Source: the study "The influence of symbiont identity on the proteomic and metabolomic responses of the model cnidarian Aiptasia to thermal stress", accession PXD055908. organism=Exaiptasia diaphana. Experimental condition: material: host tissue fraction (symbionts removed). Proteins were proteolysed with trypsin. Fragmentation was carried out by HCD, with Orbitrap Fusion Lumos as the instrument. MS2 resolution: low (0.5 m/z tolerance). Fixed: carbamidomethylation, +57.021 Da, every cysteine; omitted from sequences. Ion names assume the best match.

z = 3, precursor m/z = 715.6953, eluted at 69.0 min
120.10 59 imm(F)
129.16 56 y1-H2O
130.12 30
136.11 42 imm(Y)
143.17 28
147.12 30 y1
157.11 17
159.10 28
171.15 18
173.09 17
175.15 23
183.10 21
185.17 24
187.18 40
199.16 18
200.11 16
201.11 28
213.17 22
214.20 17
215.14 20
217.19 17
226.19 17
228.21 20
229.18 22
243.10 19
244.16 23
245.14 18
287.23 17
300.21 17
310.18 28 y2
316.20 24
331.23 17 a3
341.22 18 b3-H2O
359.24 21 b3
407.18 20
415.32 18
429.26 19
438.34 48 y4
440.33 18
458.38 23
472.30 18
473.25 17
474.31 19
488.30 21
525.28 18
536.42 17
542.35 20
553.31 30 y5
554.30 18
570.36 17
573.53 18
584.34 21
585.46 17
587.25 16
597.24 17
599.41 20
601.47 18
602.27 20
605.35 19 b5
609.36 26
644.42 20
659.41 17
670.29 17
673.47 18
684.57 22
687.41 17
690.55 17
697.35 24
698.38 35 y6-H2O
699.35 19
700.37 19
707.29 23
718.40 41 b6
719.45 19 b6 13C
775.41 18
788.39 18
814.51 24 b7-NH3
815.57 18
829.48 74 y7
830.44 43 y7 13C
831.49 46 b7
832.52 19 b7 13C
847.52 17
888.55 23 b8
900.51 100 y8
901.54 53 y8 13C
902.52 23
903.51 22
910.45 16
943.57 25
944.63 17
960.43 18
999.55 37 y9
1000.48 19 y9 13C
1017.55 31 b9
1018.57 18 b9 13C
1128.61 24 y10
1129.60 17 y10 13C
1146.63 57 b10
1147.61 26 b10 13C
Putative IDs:
1) DDKVFLLGEEVALYDGAYK: 0.99
Molecular formula: C99H149N21O32 | Calculated monoisotopic mass: 2144.0678 Da | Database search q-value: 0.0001 | Protein: Pyruvate dehydrogenase E1 component subunit beta (A0A913XGR4) | Measured neutral mass: 2144.064 Da | Order not shown by the fragments: D1-K3, V4-F5, L13-Y14, G16-A17